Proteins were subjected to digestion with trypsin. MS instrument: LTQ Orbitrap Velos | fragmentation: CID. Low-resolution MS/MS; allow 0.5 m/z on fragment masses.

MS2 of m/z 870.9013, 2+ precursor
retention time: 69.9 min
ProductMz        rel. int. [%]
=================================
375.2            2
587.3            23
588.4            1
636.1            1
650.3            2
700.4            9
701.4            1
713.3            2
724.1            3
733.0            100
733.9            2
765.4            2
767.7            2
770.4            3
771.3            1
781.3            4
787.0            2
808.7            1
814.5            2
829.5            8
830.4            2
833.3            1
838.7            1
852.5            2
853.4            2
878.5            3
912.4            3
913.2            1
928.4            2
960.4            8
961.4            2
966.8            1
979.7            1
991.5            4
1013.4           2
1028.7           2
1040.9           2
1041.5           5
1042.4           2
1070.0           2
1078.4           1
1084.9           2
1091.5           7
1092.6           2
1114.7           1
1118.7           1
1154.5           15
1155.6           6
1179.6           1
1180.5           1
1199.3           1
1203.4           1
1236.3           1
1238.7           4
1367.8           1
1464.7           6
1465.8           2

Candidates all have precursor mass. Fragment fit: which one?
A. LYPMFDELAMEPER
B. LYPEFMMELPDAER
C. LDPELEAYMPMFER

B, which is LYPEFMMELPDAER. The matched b and y ions number 6 for A, 16 for B and 2 for C.

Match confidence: 99%
What each peak is: y_12^2 733.0, y_5 587.3, b_9 1154.5, y_6 700.4, y_8 960.4, y_7 829.5, y_9 1091.5, y_12 1464.7, b_9 iso1 1155.6, b_8 1041.5, y_10 1238.7, b_6 781.3, b_7 912.4, y_12-H2O^2 724.1, y_9 iso1 1092.6, y_7 iso1 830.4, y_8 iso1 961.4, b_8 iso1 1042.4, y_12 iso1 1465.8, y_6 iso1 701.4, y_5 iso1 588.4